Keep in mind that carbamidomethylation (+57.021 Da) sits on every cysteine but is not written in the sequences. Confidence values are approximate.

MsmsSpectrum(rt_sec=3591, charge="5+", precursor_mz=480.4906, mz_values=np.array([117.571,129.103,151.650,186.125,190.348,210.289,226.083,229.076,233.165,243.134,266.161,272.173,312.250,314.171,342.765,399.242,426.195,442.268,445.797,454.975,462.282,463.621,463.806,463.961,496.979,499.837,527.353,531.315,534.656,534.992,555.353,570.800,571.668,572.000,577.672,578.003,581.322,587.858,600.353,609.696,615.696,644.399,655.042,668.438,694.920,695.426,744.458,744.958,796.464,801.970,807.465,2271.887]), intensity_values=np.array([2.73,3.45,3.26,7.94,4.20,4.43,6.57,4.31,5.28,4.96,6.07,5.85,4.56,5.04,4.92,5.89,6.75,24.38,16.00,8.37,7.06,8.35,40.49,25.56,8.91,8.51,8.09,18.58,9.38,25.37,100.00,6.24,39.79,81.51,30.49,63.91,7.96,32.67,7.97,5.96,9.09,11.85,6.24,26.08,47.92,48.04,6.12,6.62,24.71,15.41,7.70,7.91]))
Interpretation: KIAELLENVTLIHKPVSLQPR (99%)
Formula: C109H188N30O30
Mass error: +2.4 ppm
Explained intensity: 53%
Protein's organism: Homo sapiens
Precursor neutral mass: 2397.417 Da
Order not shown by the fragments: K1-E4, H13-K14, P15-V16, S17-Q19, P20-R21
Assignments: 555.353: b5+; 695.426: y12++ M+1; 694.920: y12++; 587.858: y10++; 577.672: y15+++; 668.438: b6+; 534.992: b14+++; 796.464: y7+; 442.268: b4+; 531.315: y9++; 644.399: y11++; 534.656: y14+++; 463.621: y12+++; 527.353: a5+; 600.353: y5+; 462.282: HKPV internal; 744.958: y13++ M+1; 744.458: y13++; 266.161: HK internal; 399.242: b7++; 272.173: y2+; 314.171: IAE internal; 243.134: EL internal

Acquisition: The sample originates from Homo sapiens. How were the ions fragmented? By HCD.